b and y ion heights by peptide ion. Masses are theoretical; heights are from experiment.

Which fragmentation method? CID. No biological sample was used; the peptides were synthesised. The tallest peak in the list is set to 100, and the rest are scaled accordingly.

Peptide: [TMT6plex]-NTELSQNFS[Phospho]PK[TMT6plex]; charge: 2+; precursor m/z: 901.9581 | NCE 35
344.21	11	b1
376.28	24	y1
445.26	4	b2
473.33	100	y2
515.25	2	y6^2
574.30	17	b3
615.31	3	y8^2
640.33	2	y3
687.39	13	b4
730.36	24	y10^2
774.42	20	b5
787.40	11	y4
1016.52	11	b7
1116.53	5	y7
1163.59	7	b8
1229.61	2	y8
1330.59	10	b9
1427.64	4	b10
1459.70	5	y10

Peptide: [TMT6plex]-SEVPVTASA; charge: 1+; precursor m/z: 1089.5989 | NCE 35
317.20	3	b1
446.24	45	b2
545.29	100	y6
642.37	8	b4
644.36	3	y7
741.43	38	b5
842.48	32	b6
913.52	48	b7
1000.55	35	b8

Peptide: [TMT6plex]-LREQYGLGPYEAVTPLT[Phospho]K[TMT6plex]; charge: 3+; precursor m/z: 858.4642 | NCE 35
335.69	3	y3^2
343.25	2	b1
376.28	22	y1
384.22	5	y4^2
434.74	3	y5^2
460.26	2	b5^2
488.77	3	b6^2
499.36	2	b2
545.32	4	b7^2
557.29	3	y2
573.83	10	b8^2
584.31	1	y8^2
622.35	3	b9^2
628.40	3	b3
670.37	15	y3
703.89	6	b10^2
714.37	3	y10^2
742.88	2	y11^2
756.46	6	b4
767.43	18	y4
768.41	55	b11^2
799.43	4	y12^2
803.92	100	b12^2
827.94	6	y13^2
868.47	6	y5
903.98	97	b14^2
919.52	3	b5
952.51	2	b15^2
967.54	4	y6
973.50	3	y15^2
976.54	5	b6
1009.05	12	b16^2
1038.02	1	y16^2
1038.58	4	y7
1089.63	10	b7
1099.56	2	b17^2
1116.07	7	y17^2
1146.65	6	b8
1243.70	1	b9
1330.69	1	y9
1535.81	1	b11
1606.84	1	b12
1705.91	3	b13
1806.96	3	b14

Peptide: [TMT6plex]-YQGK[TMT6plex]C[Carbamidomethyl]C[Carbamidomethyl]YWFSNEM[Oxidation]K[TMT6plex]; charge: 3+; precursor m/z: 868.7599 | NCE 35
376.28	17	y1
393.23	4	b1
468.29	3	b4^2
500.75	1	y6^2
521.29	7	b2
523.31	7	y2
548.30	7	b5^2
628.32	19	b6^2
652.35	4	y3
675.32	1	y8^2
709.85	40	b7^2
766.40	15	y4
802.89	100	b8^2
853.43	56	y5
876.43	22	b9^2
919.94	40	b10^2
976.96	28	b11^2
1000.50	29	y6
1041.48	42	b12^2
1042.49	19	y12^2
1106.52	19	y13^2
1115.00	6	b13^2
1186.58	4	y7
1349.64	3	y8
1418.70	6	b7
1604.78	4	b8
1751.84	3	b9

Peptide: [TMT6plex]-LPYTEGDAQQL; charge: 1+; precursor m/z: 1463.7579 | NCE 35
603.37	8	b3
631.30	1	y6
704.42	9	b4
760.35	1	y7
833.46	25	b5
861.39	4	y8
890.48	6	b6
1005.51	100	b7
1076.55	26	b8
1121.51	66	y10
1204.60	50	b9
1332.66	52	b10

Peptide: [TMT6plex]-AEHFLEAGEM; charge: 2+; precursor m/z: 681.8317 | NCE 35
407.16	3	y4
414.23	7	b5^2
430.25	3	b2
478.76	34	b6^2
514.27	38	b7^2
536.20	2	y5
542.78	31	b8^2
567.31	11	b3
607.31	100	b9^2
649.29	16	y6
714.38	10	b4
796.35	2	y7
827.46	14	b5
956.50	14	b6
1027.54	3	b7
1084.56	3	b8

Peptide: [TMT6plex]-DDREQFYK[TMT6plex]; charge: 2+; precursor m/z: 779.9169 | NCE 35
345.20	4	b1
376.28	6	y1
460.22	9	b2
539.34	5	y2
550.31	42	y6^2
607.82	100	y7^2
616.33	3	b3
686.41	4	y3
745.37	3	b4
814.47	6	y4
873.43	2	b5
943.51	7	y5
1020.49	3	b6
1099.61	10	y6
1183.56	4	b7
1214.64	6	y7

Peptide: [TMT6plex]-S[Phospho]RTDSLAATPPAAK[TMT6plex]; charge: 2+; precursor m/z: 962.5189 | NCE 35
376.28	10	y1
447.31	5	y2
518.35	2	y3
556.27	1	b8^2
615.40	6	y4
712.46	100	y5
764.44	7	y13^2
769.34	18	b4
774.88	9	b13^2
813.50	15	y6
884.54	21	y7
1040.50	4	b7
1068.66	2	y9
1111.53	6	b8
1155.69	38	y10
1212.58	10	b9
1270.72	2	y11
1371.77	2	y12
1477.72	2	b12
1527.87	1	y13
1548.76	5	b13